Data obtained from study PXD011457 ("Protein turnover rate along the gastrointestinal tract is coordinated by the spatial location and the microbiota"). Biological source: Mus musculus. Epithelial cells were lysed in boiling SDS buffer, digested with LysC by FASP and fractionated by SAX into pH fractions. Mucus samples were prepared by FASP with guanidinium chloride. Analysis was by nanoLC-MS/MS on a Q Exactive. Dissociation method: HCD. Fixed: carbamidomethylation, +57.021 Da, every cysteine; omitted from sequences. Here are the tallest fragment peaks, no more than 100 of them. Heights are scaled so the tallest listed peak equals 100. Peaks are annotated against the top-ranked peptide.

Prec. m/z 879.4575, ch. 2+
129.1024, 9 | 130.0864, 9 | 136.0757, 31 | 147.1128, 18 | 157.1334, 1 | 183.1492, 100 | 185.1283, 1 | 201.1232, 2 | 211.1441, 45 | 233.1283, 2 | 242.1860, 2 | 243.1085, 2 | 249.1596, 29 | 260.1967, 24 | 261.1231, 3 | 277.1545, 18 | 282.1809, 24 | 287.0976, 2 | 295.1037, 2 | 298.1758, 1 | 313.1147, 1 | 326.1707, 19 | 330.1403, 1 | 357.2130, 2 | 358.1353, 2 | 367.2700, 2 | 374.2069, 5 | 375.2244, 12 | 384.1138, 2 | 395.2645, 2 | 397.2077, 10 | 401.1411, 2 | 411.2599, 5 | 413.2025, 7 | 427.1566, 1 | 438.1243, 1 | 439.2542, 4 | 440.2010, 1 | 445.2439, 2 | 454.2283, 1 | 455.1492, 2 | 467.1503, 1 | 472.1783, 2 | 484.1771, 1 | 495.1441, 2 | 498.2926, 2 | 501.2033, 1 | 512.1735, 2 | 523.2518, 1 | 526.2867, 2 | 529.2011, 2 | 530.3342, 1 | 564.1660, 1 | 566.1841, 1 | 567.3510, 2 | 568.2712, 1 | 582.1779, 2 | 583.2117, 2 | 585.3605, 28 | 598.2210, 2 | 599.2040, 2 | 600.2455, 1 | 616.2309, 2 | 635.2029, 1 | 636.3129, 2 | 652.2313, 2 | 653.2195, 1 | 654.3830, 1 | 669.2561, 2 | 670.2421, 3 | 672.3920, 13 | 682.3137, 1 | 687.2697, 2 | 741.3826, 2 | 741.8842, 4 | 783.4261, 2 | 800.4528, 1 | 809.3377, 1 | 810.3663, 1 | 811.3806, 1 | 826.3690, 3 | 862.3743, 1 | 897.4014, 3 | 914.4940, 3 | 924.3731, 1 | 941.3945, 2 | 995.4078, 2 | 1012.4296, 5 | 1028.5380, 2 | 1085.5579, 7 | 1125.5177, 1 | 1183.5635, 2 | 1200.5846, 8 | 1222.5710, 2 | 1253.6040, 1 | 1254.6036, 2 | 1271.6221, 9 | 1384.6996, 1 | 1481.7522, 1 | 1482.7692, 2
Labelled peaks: 147.1128 = y1; 260.1967 = y2; 375.2244 = y3; 585.3605 = y5; 672.3920 = y6; 800.4528 = y7; 914.4940 = y8; 1028.5380 = y9; 1085.5579 = y10; 1200.5846 = y11; 1271.6221 = y12; 636.3129 = y12(2+); 1384.6996 = y13; 1481.7522 = y14; 741.3826 = y14(2+); 277.1545 = b2; 374.2069 = b3; 129.1024 = y1-H2O; 130.0864 = y1-NH3; 242.1860 = y2-H2O; 357.2130 = y3-H2O; 567.3510 = y5-H2O; 654.3830 = y6-H2O; 783.4261 = y7-NH3; 1183.5635 = y11-NH3; 1254.6036 = y12-NH3; 249.1596 = a2; 157.1334 = internal IA-CO; 183.1492 = internal PI-CO; 185.1283 = internal IA; 211.1441 = internal PI; 233.1283 = internal YP-CO; 243.1085 = internal NQ; 261.1231 = internal YP; 282.1809 = internal PIA; 287.0976 = internal N[+0.9840]GN; 298.1758 = internal SPI; 326.1707 = internal PID; 330.1403 = internal NQS; 358.1353 = internal AN[+0.9840]GN; 397.2077 = internal PIAN[+0.9840]; 401.1411 = internal N[+0.9840]GNN; 413.2025 = internal SPID; 439.2542 = internal PIDI; 445.2439 = internal YPIA; 454.2283 = internal PIAN[+0.9840]G; 568.2712 = internal PIAN[+0.9840]GN; 136.0757 = imm(Y)
Assignment: LYPIAN[+0.9840]GNNQSPIDIK [very high]
Molecular formula: C78H124N20O26 | Calculated monoisotopic mass: 1756.8996 Da | Explained intensity: 84% | Cleavages seen: 13 of 15 | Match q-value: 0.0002 | Protein: Carbonic anhydrase 1 (Ca1, P13634) | Residues: 20-35 | Taxon: Mus musculus